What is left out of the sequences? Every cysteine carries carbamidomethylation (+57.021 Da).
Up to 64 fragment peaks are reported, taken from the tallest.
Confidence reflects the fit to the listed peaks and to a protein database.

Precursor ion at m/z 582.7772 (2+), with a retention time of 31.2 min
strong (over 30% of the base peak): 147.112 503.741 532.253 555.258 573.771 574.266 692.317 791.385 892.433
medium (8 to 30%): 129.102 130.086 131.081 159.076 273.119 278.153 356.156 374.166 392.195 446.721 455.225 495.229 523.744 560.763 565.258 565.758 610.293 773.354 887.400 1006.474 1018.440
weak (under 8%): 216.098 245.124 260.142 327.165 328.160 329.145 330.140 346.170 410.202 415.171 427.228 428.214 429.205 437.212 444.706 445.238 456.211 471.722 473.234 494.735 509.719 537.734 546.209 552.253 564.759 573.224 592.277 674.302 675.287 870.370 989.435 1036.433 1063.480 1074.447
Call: TGNTVHYNMK (prob. 0.99)
Mods: none
Calculated mass: 1163.5393 Da
Intensity explained: 88%
Bonds covered: 9 of 9
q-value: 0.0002
From protein: Large ribosomal subunit protein eL39 (rpl39, P05767)
Protein positions: 31-40
Taxon: Schizosaccharomyces pombe
Observed mass: 1163.540 Da
Annotation:
  129.102 y1-18
  130.086 y1-17
  131.081 a2
  147.112 y1
  159.076 b2
  216.098 NT internal
  245.124 a3
  260.142 y2-18
  273.119 b3
  278.153 y2
  346.170 a4
  356.156 b4-18
  374.166 b4
  392.195 y3
  415.171 HYN internal
  445.238 a5
  446.721 y7^2
  455.225 b5-18
  456.211 b5-17
  473.234 b5
  494.735 y8-18^2
  495.229 y8-17^2
  503.741 y8^2
  509.719 b9^2
  523.744 y9-17^2
  532.253 y9^2
  546.209 HYNM internal
  555.258 y4
  573.771 p-18^2
  574.266 p-17^2
  592.277 b6-18
  610.293 b6
  675.287 y5-17
  692.317 y5
  773.354 b7
  791.385 y6
  870.370 b8-17
  887.400 b8
  892.433 y7
  1006.474 y8
  1018.440 b9

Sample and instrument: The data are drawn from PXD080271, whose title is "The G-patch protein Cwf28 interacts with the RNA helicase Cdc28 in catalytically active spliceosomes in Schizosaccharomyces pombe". Sampled organism(s): Schizosaccharomyces pombe. Digested with trypsin. Measured on LTQ Orbitrap Elite (HCD).